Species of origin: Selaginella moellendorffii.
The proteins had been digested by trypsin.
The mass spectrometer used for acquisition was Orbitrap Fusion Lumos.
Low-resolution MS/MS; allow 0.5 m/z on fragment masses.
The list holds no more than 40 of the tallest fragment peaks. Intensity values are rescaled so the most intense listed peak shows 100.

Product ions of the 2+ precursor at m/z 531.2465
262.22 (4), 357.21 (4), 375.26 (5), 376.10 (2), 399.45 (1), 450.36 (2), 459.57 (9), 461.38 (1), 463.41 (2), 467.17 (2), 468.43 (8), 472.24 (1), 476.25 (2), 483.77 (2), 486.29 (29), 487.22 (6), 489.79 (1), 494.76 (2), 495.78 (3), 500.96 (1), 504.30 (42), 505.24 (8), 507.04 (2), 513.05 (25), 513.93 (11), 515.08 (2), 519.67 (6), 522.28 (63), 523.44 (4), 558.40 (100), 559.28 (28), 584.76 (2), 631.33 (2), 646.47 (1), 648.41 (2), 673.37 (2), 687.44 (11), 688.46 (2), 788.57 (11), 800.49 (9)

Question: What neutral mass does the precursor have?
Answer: 1060.478 Da, from (m/z − 1.00728) × 2.

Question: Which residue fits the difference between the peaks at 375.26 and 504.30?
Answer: Difference 129.04, in line with glutamate (E) (residue mass 129.04).

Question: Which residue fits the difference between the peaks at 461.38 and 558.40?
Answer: The separation is 97.02, consistent with proline (P) at residue mass 97.05.

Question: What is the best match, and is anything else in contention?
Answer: {"GSETEPAQSR": "99%"}

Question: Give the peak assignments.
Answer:
* 262.22 = y2
* 461.38 = y4
* 558.40 = y5
* 687.44 = y6
* 788.57 = y7
* 459.57 = y8++
* 375.26 = b4
* 504.30 = b5
* 800.49 = b8
* 357.21 = b4-H2O
* 486.29 = b5-H2O
* 522.28 = p-H2O++
* 487.22 = b5-H2O 13C
* 505.24 = b5 13C
* 559.28 = y5 13C
* 688.46 = y6 13C

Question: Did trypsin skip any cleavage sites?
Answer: Missed cleavages: none.

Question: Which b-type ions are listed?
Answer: b4, b5 and b8.

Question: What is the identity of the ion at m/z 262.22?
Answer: The signal at m/z 262.22 is annotated y2: the last 2 residues (SR), charge 1+.